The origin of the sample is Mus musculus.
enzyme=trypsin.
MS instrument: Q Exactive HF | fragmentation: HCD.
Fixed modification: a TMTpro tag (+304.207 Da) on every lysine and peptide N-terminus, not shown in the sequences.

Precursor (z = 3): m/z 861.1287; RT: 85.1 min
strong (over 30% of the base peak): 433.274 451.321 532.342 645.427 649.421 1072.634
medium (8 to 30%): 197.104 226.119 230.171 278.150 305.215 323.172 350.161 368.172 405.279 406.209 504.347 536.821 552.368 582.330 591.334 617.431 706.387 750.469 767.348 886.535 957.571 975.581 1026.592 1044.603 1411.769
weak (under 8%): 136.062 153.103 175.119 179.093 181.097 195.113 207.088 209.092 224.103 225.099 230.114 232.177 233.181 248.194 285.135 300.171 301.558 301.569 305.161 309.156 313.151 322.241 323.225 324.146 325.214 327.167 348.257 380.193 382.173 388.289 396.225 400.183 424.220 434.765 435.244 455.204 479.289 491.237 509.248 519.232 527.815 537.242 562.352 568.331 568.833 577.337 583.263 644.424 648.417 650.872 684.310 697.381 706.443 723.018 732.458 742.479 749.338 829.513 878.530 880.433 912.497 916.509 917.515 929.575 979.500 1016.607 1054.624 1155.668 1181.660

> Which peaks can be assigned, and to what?
451.321 (y1 +K) | 552.368 (y2 +T) | 649.421 (y3 +P) | 325.214 (y3^2) | 750.469 (y4 +T) | 878.530 (y5 +Q) | 975.581 (y6 +P) | 1072.634 (y7 +P) | 536.821 (y7^2) | 433.274 (b1 +Q) | 532.342 (b2 +V) | 645.427 (b3 +L) | 742.479 (b4 +P) | 829.513 (b5 +S) | 886.535 (b6 +G) | 957.571 (b7 +A) | 1044.603 (b8 +S) | 1181.660 (b9 +H) | 591.334 (b9^2) | 732.458 (y4-H2O) | 479.289 (y6-H2O^2) | 1054.624 (y7-H2O) | 527.815 (y7-H2O^2) | 1155.668 (y8-H3PO4) | 1026.592 (b8-H2O) | 582.330 (b9-H2O^2) | 1411.769 (b11-H3PO4) | 706.387 (b11-H3PO4^2) | 405.279 (a1) | 504.347 (a2) | 617.431 (a3) | 929.575 (a7) | 1016.607 (a8) | 195.113 (internal PP) | 197.104 (internal SH-CO) | 207.088 (internal SH-H2O) | 225.099 (internal SH) | 226.119 (internal PQ) | 230.114 (internal QT) | 285.135 (internal HF) | 309.156 (internal PQT-H2O) | 313.151 (internal PSGA) | 323.172 (internal PPQ) | 327.167 (internal PQT) | 400.183 (internal PSGAS) | 424.220 (internal PPQT) | 537.242 (internal PSGASH) | 305.215 (whole tag)

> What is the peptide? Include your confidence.
QVLPSGASHFT[+79.9663]PPQTPTK, probability 99%

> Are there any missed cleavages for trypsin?
No missed cleavages.

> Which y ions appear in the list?
y1, y2, y3, y4, y5, y6 and y7.

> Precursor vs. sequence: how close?
Referenced to the computed m/z of 861.1272, the error is +1.7 ppm.

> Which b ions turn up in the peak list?
b1, b2, b3, b4, b5, b6, b7, b8 and b9.